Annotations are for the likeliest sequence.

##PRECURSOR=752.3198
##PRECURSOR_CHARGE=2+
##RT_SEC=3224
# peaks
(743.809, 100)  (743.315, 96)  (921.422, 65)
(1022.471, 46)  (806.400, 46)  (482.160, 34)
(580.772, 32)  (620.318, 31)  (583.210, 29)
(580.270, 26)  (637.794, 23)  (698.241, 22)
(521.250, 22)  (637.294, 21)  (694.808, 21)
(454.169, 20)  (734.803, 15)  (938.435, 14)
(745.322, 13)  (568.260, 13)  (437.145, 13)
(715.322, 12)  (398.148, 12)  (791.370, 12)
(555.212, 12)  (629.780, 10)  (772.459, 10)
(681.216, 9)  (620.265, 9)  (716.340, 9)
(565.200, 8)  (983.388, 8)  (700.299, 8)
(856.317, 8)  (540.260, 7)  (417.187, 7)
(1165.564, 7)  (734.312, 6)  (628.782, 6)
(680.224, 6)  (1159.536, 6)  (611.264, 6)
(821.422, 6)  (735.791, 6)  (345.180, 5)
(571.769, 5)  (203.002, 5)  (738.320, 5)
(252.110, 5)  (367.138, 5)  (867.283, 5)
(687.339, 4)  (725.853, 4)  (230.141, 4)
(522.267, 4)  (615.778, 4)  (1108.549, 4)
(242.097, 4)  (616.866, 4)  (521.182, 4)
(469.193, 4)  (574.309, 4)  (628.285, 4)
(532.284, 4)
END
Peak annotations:
252.110 internal-NH
367.138 internal-DNH
417.187 y3-NH3
454.169 a4
482.160 b4
521.250 y4
555.212 a5
565.200 b5-H2O
580.270 y9(2+)
580.772 y9(2+) iso1
583.210 b5
620.318 y5
628.285 y10-H2O(2+)
628.782 y10-NH3(2+)
637.294 y10(2+)
637.794 y10(2+) iso1
680.224 b6-H2O
681.216 b6-NH3
694.808 y11(2+)
698.241 b6
743.315 precursor-H2O(2+)
743.809 precursor-NH3(2+)
806.400 y6
867.283 b7-NH3
921.422 y7
983.388 b8
1022.471 y8
1159.536 y9
Possible sequences:
1. DDNHTDWVSC[Carbamidomethyl]VR: confident
Modified residues: carbamidomethylation on C10; Theoretical neutral mass: 1502.6208 Da; Error: +2.8 ppm; Intensity explained: 73%; Cleavages seen: 8 of 11; From protein: Small ribosomal subunit protein RACK1 (EDS130_LOCUS588, A0A813XEJ9); Location: 151-162; Precursor neutral mass: 1502.625 Da; Cleavage: one end was not made by the enzyme

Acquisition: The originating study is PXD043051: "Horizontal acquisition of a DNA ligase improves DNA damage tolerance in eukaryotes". This sample is of Adineta vaga origin. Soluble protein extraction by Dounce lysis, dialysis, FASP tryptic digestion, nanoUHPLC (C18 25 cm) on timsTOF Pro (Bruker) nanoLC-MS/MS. The sample: material: whole animal soluble protein extract. For digestion, trypsin was used. Run on timsTOF Pro.